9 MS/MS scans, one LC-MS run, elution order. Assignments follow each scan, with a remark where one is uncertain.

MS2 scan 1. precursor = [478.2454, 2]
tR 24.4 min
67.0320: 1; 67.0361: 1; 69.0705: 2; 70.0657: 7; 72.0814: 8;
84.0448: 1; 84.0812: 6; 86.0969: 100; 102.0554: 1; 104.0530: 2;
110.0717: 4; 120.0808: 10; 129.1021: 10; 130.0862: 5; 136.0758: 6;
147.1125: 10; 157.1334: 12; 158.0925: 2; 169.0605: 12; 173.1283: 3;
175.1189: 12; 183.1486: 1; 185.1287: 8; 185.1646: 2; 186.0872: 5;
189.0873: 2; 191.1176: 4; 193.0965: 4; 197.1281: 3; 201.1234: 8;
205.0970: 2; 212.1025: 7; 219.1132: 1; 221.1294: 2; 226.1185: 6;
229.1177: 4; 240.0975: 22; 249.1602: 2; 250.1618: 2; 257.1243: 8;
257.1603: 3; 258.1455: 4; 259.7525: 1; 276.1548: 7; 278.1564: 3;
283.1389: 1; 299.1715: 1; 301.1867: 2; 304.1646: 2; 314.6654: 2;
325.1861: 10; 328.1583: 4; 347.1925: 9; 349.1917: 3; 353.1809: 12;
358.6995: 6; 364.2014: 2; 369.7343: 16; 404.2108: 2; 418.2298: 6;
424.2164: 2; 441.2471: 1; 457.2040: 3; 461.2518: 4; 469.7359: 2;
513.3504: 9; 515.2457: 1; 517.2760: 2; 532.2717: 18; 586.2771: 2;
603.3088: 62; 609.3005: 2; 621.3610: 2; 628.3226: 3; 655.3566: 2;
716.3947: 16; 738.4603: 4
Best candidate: AN[Ammonia-loss]AIANAAEK
Posterior probability: 60%
Alternatives: other (40%)
What each peak is: {"84.0448": "imm. E-H2O", "84.0812": "imm. K-NH3", "86.0969": "imm. L/I", "102.0554": "imm. E", "129.1021": "y1-H2O", "130.0862": "y1-NH3", "147.1125": "y1", "157.1334": "internal AI-CO", "158.0925": "internal AN-CO", "169.0605": "b2", "185.1287": "internal AI", "186.0872": "internal AN", "212.1025": "a3", "240.0975": "b3", "257.1243": "internal ANA", "258.1455": "y2-H2O", "276.1548": "y2", "299.1715": "internal IAN", "325.1861": "a4", "328.1583": "internal ANAA", "347.1925": "y3", "353.1809": "b4", "358.6995": "y7++", "418.2298": "y4", "424.2164": "b5", "469.7359": "p-NH3++", "515.2457": "y5-NH3", "532.2717": "y5", "586.2771": "y6-NH3", "603.3088": "y6", "609.3005": "b7", "716.3947": "y7"}

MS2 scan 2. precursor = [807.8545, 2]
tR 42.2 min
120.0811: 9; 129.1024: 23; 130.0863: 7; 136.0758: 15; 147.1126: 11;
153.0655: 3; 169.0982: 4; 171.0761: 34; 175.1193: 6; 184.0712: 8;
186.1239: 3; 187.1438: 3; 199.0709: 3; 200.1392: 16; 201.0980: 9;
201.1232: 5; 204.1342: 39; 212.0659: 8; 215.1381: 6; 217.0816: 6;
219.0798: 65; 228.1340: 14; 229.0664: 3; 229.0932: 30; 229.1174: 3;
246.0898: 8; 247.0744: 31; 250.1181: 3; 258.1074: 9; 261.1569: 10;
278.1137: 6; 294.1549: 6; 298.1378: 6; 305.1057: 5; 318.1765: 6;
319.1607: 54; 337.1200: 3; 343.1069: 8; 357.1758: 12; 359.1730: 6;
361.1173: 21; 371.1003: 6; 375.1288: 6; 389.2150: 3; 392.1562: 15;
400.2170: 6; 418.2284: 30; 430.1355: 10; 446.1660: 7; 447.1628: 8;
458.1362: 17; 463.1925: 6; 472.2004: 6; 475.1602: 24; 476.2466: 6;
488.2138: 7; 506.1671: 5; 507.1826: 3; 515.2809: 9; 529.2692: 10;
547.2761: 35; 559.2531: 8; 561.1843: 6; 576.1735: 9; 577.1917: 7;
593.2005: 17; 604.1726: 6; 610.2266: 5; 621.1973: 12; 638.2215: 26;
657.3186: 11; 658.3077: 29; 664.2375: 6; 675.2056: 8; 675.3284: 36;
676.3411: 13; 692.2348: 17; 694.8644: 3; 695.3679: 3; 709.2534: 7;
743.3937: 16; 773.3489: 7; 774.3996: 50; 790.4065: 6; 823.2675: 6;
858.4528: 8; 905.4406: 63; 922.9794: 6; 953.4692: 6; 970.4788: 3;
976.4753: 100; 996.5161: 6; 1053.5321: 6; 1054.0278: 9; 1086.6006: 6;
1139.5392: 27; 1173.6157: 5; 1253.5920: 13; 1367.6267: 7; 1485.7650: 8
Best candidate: DMNNYAMVQEVDGK at M+1
Posterior probability: 99%
Alternatives: none found
What each peak is: {"129.1024": "y1-H2O", "130.0863": "y1-NH3", "136.0758": "imm. Y", "147.1126": "y1", "186.1239": "y2-H2O", "200.1392": "internal VQ-CO", "201.0980": "internal NN-CO", "201.1232": "internal EV-CO", "204.1342": "y2", "219.0798": "a2", "228.1340": "internal VQ", "229.0664": "b2-H2O", "229.0932": "internal NN", "229.1174": "internal EV", "246.0898": "internal MN", "247.0744": "b2", "250.1181": "internal NY-CO", "258.1074": "internal QE", "278.1137": "internal NY", "319.1607": "y3", "343.1069": "b3-H2O", "357.1758": "internal VQE", "359.1730": "internal MVQ", "361.1173": "b3", "392.1562": "internal NNY", "400.2170": "y4-H2O", "418.2284": "y4", "447.1628": "a4", "458.1362": "b4-NH3", "463.1925": "internal NNYA", "472.2004": "internal QEVD", "475.1602": "b4", "488.2138": "internal MVQE", "547.2761": "y5", "610.2266": "a5", "621.1973": "b5-NH3", "638.2215": "b5", "657.3186": "y6-H2O", "658.3077": "y6-NH3", "675.3284": "y6", "692.2348": "b6-NH3", "709.2534": "b6", "774.3996": "y7", "823.2675": "b7-NH3", "905.4406": "y8", "976.4753": "y9", "1139.5392": "y10", "1253.5920": "y11", "1367.6267": "y12"}

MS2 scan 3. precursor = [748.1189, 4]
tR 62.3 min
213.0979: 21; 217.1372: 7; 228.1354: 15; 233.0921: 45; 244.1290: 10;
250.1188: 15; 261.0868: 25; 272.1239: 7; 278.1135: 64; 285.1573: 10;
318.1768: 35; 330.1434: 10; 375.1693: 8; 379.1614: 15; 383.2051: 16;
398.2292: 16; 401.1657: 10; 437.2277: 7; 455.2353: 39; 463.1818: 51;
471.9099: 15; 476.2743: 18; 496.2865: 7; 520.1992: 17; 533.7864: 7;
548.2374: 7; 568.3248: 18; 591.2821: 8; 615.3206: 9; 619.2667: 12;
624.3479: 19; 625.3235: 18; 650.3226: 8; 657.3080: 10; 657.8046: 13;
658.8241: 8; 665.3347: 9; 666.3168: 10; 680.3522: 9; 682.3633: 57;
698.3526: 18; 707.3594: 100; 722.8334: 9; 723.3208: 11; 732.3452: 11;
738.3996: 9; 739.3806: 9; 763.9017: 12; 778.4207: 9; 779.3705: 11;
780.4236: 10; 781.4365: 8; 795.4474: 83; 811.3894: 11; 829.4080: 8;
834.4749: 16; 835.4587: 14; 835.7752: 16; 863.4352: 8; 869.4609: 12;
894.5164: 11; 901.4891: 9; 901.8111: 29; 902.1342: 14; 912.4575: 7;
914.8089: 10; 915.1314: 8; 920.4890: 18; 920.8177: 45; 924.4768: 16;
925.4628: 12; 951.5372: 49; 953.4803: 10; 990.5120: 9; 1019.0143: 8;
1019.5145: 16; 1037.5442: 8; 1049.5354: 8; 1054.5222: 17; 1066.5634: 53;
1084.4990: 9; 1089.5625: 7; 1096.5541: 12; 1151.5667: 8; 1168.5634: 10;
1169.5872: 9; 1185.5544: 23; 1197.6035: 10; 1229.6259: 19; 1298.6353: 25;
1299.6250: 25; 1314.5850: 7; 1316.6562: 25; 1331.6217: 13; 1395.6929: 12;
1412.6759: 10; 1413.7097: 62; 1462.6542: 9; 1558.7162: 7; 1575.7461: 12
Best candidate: YNTC[Carbamidomethyl]LWLHSGVMLPSYDGVINLHGNK at M+1
Posterior probability: 99%
Alternatives: none found
What each peak is: {"228.1354": "internal IN", "244.1290": "y2-NH3", "250.1188": "a2", "261.0868": "b2-NH3", "272.1239": "internal DGV", "278.1135": "b2", "318.1768": "y3", "375.1693": "internal TC[Carbamidomethyl]L", "379.1614": "b3", "398.2292": "y7++", "437.2277": "y4-H2O", "455.2353": "y4", "463.1818": "internal PSYD", "471.9099": "y13+++", "476.2743": "y9++", "533.7864": "y10++", "568.3248": "y5", "615.3206": "y11++", "650.3226": "y12-NH3++", "657.3080": "b11-H2O++", "657.8046": "b11-NH3++", "665.3347": "y6-NH3", "666.3168": "b11++", "682.3633": "y6", "698.3526": "y13-H2O++", "707.3594": "y13++", "722.8334": "b12-H2O++", "723.3208": "b12-NH3++", "763.9017": "y14++", "778.4207": "y7-NH3", "779.3705": "b13-H2O++", "795.4474": "y7", "894.5164": "y8", "951.5372": "y9", "1019.5145": "y19++", "1049.5354": "y10-NH3", "1066.5634": "y10", "1229.6259": "y11", "1299.6250": "y12-NH3", "1314.5850": "b11-NH3", "1316.6562": "y12", "1331.6217": "b11", "1395.6929": "y13-H2O", "1412.6759": "b25-H2O++", "1413.7097": "y13", "1462.6542": "b12", "1558.7162": "b13-NH3", "1575.7461": "b13"}

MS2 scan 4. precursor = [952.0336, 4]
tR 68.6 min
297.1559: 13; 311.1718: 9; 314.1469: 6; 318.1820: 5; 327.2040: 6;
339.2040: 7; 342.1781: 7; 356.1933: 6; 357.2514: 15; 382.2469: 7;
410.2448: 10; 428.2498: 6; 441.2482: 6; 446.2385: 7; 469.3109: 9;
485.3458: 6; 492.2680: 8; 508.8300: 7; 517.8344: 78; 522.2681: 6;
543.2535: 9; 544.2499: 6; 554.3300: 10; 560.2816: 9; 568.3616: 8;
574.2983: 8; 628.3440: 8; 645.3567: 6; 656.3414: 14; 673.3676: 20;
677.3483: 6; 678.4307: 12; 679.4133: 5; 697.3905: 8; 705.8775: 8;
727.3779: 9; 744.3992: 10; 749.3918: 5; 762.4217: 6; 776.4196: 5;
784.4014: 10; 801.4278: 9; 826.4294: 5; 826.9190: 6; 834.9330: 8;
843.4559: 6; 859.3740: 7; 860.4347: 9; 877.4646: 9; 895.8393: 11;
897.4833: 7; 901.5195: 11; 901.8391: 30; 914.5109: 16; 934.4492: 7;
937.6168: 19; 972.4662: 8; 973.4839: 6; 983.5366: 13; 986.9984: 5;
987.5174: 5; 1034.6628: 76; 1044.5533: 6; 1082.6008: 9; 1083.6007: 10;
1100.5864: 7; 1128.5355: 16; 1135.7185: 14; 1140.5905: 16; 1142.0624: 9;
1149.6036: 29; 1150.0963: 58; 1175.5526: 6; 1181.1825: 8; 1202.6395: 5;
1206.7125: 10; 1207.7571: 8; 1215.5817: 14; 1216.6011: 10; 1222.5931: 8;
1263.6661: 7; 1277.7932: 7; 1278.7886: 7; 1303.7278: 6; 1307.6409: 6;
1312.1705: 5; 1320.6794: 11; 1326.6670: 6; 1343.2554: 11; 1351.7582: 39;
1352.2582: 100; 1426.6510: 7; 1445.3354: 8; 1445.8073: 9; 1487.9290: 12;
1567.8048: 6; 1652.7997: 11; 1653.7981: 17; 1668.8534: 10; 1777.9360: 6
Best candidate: VFAQNIAGISVPSSASNSVEIKDPLAATPPEIIKPLK at M+3
Posterior probability: 85%
Alternatives: VFAQNIAGISVPSSASN[Deamidated]SVEIKDPLAATPPEIIKPLK at M+2 (5%)
What each peak is (best match): {"314.1469": "internal AQN", "318.1820": "b3", "356.1933": "internal QNI", "357.2514": "y3", "446.2385": "b4", "469.3109": "y8++", "485.3458": "y4", "508.8300": "y9-H2O++", "517.8344": "y9++", "543.2535": "b5-NH3", "560.2816": "b5", "568.3616": "y10++", "656.3414": "b6-NH3", "673.3676": "b6", "727.3779": "b7-NH3", "744.3992": "b7", "784.4014": "b8-NH3", "801.4278": "b8", "897.4833": "b9-NH3", "901.5195": "y26+++", "914.5109": "b9", "937.6168": "y8", "983.5366": "b10-H2O", "1034.6628": "y9", "1082.6008": "b11-H2O", "1083.6007": "b11-NH3", "1100.5864": "b22++", "1135.7185": "y10", "1149.6036": "b23-NH3++", "1150.0963": "b23-NH3++ M+1", "1277.7932": "y12", "1278.7886": "y12 M+1", "1343.2554": "y26-NH3++", "1351.7582": "y26++", "1352.2582": "y26++ M+1", "1487.9290": "y14"}

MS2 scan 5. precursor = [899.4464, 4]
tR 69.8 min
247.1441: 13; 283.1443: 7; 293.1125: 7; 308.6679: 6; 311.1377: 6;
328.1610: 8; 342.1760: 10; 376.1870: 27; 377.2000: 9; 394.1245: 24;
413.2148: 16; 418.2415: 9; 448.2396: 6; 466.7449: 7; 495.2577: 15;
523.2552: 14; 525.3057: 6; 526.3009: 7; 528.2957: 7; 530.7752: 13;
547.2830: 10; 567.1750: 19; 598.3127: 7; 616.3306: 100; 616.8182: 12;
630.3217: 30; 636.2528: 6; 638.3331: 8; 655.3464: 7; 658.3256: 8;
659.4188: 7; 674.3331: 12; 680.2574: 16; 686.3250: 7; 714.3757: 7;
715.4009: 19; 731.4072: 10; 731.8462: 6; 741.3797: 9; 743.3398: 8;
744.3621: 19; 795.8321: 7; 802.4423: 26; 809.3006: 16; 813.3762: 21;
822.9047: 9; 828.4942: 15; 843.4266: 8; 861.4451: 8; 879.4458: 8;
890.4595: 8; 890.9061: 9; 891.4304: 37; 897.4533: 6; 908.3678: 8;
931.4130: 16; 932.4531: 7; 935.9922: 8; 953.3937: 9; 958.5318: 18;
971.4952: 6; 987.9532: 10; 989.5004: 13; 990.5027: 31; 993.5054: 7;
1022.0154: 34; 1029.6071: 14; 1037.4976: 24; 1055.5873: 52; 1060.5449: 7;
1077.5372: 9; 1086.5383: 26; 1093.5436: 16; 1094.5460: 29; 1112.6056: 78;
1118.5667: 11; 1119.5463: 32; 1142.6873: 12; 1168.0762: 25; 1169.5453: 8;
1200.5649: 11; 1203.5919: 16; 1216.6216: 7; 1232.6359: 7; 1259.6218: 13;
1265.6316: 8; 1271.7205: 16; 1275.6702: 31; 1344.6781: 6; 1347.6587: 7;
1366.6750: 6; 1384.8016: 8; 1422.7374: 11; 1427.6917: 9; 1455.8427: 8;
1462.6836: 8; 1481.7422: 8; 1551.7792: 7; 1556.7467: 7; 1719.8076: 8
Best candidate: VTAGTINGFAGAQAYEGDLLYHQC[Carbamidomethyl]DILVPAATEK at M+1
Posterior probability: 99%
Alternatives: none found
What each peak is: {"308.6679": "y6++", "328.1610": "internal AGAQ", "377.2000": "y3", "448.2396": "y4", "525.3057": "b6-H2O", "598.3127": "y6-H2O", "616.3306": "y6", "714.3757": "b8", "715.4009": "y7", "741.3797": "y13++", "822.9047": "y14++", "828.4942": "y8", "843.4266": "b9-H2O", "861.4451": "b9", "879.4458": "y15++", "935.9922": "y16++", "971.4952": "b11-H2O", "989.5004": "b11", "990.5027": "b11 M+1", "993.5054": "y17++", "1022.0154": "y18++", "1060.5449": "b12", "1077.5372": "y19-H2O++", "1086.5383": "y19++", "1168.0762": "y20++", "1203.5919": "y21++", "1216.6216": "y11", "1259.6218": "b14", "1344.6781": "y12", "1481.7422": "y13"}

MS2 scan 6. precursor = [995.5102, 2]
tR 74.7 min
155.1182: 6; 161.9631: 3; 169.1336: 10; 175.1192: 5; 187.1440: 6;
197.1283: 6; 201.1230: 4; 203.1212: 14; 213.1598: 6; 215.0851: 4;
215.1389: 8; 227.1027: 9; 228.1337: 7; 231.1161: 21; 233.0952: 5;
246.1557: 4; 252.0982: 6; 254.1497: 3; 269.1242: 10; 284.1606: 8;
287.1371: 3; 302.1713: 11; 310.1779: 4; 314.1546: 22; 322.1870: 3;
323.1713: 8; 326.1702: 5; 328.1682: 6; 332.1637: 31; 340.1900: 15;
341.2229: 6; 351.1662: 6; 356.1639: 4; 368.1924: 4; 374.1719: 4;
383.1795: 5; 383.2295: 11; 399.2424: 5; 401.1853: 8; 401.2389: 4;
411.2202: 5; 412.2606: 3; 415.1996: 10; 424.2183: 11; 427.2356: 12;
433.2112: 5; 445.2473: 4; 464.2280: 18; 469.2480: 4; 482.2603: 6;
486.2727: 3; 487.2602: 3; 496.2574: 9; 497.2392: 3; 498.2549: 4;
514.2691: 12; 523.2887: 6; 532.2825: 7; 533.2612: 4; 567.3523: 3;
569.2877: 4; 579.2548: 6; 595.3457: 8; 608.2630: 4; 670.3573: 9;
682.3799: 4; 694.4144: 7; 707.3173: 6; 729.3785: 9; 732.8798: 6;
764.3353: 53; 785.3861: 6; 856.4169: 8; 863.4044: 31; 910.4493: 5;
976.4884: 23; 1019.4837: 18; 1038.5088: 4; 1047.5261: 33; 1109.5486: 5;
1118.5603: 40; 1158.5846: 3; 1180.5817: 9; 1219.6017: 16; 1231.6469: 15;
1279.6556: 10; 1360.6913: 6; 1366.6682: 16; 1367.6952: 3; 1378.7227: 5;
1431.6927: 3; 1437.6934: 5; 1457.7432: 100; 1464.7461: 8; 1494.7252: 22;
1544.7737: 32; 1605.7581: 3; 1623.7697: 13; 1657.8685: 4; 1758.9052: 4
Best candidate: VMTLSPELAALVGQDSMAR at M+1
Posterior probability: 99%
Alternatives: none found
What each peak is: {"175.1192": "y1", "187.1440": "internal TL-CO", "197.1283": "internal TL-H2O", "201.1230": "internal LS", "203.1212": "a2", "213.1598": "internal LV", "215.0851": "internal MT-H2O", "215.1389": "internal TL", "227.1027": "internal PE", "231.1161": "b2", "233.0952": "internal MT", "246.1557": "y2", "284.1606": "internal TLS-H2O", "302.1713": "internal TLS", "314.1546": "b3-H2O", "332.1637": "b3", "427.2356": "b4-H2O", "433.2112": "internal MTLS", "445.2473": "b4", "464.2280": "y4", "482.2603": "internal PELAA", "514.2691": "b5-H2O", "532.2825": "b5", "579.2548": "y5", "595.3457": "internal PELAAL", "707.3173": "y6", "729.3785": "y14++", "764.3353": "y7", "863.4044": "y8", "976.4884": "y9", "1047.5261": "y10", "1118.5603": "y11", "1231.6469": "y12", "1360.6913": "y13", "1457.7432": "y14", "1544.7737": "y15", "1657.8685": "y16", "1758.9052": "y17"}

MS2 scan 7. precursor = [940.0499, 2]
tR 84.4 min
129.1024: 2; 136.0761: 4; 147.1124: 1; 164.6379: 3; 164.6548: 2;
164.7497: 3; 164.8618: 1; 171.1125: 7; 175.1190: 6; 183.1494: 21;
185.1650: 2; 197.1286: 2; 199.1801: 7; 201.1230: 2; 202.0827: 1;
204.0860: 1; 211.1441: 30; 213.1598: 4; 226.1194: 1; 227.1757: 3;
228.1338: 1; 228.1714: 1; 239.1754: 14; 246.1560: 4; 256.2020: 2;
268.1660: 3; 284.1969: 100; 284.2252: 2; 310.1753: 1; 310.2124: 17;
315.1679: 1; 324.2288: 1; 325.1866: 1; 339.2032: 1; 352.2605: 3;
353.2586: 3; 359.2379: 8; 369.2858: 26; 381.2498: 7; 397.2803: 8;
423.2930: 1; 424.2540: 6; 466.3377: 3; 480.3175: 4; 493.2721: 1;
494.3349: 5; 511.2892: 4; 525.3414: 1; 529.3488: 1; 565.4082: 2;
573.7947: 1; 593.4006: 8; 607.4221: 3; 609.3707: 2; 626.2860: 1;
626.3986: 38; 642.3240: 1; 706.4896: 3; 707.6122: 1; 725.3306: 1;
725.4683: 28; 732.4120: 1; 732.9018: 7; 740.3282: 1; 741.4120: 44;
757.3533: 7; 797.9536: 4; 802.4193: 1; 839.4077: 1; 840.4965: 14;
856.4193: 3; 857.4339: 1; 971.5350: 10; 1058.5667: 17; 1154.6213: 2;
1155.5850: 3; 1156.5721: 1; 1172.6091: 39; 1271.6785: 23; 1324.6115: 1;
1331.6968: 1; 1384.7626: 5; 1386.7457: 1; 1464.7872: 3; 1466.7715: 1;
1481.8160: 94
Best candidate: LGLIPLVNSMDVPGILAR at M+1
Posterior probability: 99%
Alternatives: none found
What each peak is: {"171.1125": "b2", "175.1190": "y1", "183.1494": "internal IP-CO", "185.1650": "internal LV-CO", "197.1286": "internal VP", "199.1801": "internal LI-CO", "202.0827": "internal NS", "211.1441": "internal IP", "213.1598": "internal LV", "227.1757": "internal LI", "246.1560": "y2", "256.2020": "a3", "268.1660": "internal PGI", "284.1969": "b3", "310.2124": "internal PLV", "324.2288": "internal LIP", "359.2379": "y3", "369.2858": "a4", "381.2498": "internal GLIP", "397.2803": "b4", "424.2540": "internal PLVN", "466.3377": "a5", "494.3349": "b5", "511.2892": "internal PLVNS", "529.3488": "y5", "607.4221": "b6", "609.3707": "y6-NH3", "626.3986": "y6", "642.3240": "internal PLVNSM", "706.4896": "b7", "725.4683": "y7", "732.4120": "y14-H2O++", "732.9018": "y14-NH3++", "741.4120": "y14++", "797.9536": "y15++", "840.4965": "y8", "971.5350": "y9", "1058.5667": "y10", "1155.5850": "y11-NH3", "1172.6091": "y11", "1271.6785": "y12", "1384.7626": "y13", "1464.7872": "y14-NH3", "1481.8160": "y14"}

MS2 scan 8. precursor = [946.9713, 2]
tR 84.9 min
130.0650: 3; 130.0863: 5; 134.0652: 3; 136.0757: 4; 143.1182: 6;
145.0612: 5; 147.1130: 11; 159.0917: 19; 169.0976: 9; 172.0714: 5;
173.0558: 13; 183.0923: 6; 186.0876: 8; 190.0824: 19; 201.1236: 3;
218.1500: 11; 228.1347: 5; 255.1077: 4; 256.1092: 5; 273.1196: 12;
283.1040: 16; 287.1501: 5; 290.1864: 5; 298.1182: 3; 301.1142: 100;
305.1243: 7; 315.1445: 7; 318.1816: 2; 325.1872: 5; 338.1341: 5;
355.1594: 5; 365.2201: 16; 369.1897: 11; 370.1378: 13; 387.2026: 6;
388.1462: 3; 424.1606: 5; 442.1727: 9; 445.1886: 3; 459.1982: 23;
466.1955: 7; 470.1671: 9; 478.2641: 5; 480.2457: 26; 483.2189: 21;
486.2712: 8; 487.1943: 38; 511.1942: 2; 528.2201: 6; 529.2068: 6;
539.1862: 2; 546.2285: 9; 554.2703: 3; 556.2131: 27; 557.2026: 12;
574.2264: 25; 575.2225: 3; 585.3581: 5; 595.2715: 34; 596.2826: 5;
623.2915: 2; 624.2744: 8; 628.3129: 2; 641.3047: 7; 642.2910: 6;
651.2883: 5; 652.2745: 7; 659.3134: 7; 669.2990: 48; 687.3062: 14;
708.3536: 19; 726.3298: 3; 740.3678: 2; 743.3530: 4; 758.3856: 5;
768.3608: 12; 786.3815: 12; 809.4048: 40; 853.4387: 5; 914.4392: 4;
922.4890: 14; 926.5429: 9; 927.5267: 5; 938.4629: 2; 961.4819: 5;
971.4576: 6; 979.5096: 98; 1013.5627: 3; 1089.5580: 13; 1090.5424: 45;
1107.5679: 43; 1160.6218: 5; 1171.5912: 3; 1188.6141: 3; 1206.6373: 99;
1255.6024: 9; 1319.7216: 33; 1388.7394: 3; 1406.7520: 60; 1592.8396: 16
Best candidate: N[Deamidated]GQWSIVQGLTIDDFAK
Posterior probability: 98%
Alternatives: none found
What each peak is: {"130.0863": "y1-NH3", "145.0612": "a2", "147.1130": "y1", "159.0917": "imm. W", "173.0558": "b2", "186.0876": "internal GQ", "201.1236": "y2-NH3", "218.1500": "y2", "228.1347": "internal VQ", "273.1196": "a3", "283.1040": "b3-H2O", "287.1501": "internal QW-CO", "301.1142": "b3", "315.1445": "internal QW", "365.2201": "y3", "369.1897": "internal WSI-H2O", "387.2026": "internal WSI", "459.1982": "a4", "470.1671": "b4-NH3", "480.2457": "y4", "486.2712": "internal WSIV", "487.1943": "b4", "546.2285": "a5", "556.2131": "b5-H2O", "557.2026": "b5-NH3", "574.2264": "b5", "595.2715": "y5", "659.3134": "a6", "669.2990": "b6-H2O", "687.3062": "b6", "708.3536": "y6", "758.3856": "a7", "768.3608": "b7-H2O", "786.3815": "b7", "809.4048": "y7", "914.4392": "b8", "922.4890": "y8", "938.4629": "p-NH3++", "971.4576": "b9", "979.5096": "y9", "1089.5580": "y10-H2O", "1090.5424": "y10-NH3", "1107.5679": "y10", "1206.6373": "y11", "1319.7216": "y12", "1388.7394": "y13-H2O", "1406.7520": "y13", "1592.8396": "y14"}

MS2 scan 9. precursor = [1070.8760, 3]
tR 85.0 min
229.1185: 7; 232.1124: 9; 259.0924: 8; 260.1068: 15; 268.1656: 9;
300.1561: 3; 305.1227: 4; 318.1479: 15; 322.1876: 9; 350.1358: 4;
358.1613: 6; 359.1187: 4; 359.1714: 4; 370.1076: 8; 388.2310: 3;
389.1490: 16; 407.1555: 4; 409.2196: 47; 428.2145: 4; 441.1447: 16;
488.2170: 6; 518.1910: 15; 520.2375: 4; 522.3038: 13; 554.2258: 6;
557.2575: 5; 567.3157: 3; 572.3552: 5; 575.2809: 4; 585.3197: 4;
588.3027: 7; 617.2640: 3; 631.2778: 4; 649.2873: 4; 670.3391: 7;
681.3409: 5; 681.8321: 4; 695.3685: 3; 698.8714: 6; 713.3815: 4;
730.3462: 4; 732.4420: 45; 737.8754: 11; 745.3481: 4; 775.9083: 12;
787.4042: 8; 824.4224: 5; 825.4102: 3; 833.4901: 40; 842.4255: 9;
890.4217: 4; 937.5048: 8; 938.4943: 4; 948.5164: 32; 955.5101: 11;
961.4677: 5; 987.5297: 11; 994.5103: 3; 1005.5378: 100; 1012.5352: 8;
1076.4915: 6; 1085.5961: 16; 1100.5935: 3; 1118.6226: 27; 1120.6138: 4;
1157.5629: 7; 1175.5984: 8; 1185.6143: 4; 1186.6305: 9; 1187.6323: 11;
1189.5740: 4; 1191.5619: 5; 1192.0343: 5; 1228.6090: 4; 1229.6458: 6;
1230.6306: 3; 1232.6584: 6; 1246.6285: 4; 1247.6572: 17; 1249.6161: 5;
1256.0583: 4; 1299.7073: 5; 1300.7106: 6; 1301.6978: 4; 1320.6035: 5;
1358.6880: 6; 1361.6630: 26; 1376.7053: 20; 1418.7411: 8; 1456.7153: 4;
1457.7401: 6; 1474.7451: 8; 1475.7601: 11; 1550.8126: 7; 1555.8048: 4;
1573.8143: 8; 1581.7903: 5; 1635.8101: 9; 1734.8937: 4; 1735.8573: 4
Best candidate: LTAPTTQELGYADIVC[Carbamidomethyl]VEELGDTPIISFR at M+2
Posterior probability: 99%
Alternatives: none found
What each peak is: {"229.1185": "internal DI", "232.1124": "internal VC[Carbamidomethyl]-CO", "259.0924": "internal EE", "260.1068": "internal VC[Carbamidomethyl]", "268.1656": "b3-H2O", "300.1561": "internal PTT", "322.1876": "y2", "350.1358": "internal YAD", "358.1613": "internal VEE", "389.1490": "internal C[Carbamidomethyl]VE", "407.1555": "internal GYAD", "409.2196": "y3", "428.2145": "internal PTTQ", "488.2170": "internal DIVC[Carbamidomethyl]", "518.1910": "internal C[Carbamidomethyl]VEE", "522.3038": "y4", "557.2575": "internal PTTQE", "567.3157": "b6-H2O", "585.3197": "b6", "670.3391": "internal PTTQEL", "695.3685": "b7-H2O", "713.3815": "b7", "732.4420": "y6", "824.4224": "b8-H2O", "833.4901": "y7", "842.4255": "b8", "937.5048": "b9-H2O", "948.5164": "y8", "955.5101": "b9", "987.5297": "y9-H2O", "1005.5378": "y9", "1012.5352": "b10", "1118.6226": "y10", "1175.5984": "b11", "1229.6458": "y11-H2O", "1230.6306": "y11-NH3", "1246.6285": "b12", "1247.6572": "y11", "1358.6880": "y12-H2O", "1361.6630": "b13", "1376.7053": "y12", "1474.7451": "b14", "1475.7601": "b14 M+1", "1555.8048": "b15-H2O", "1573.8143": "b15", "1635.8101": "y14"}

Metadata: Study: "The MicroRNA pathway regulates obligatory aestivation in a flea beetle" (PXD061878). The analysed material came from Psylliodes chrysocephalus. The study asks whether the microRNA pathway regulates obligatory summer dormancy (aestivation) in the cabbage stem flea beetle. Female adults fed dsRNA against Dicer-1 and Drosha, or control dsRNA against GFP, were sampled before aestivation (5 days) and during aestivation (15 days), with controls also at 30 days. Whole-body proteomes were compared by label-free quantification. Protein cleavage by trypsin. Setup: Q Exactive, HCD.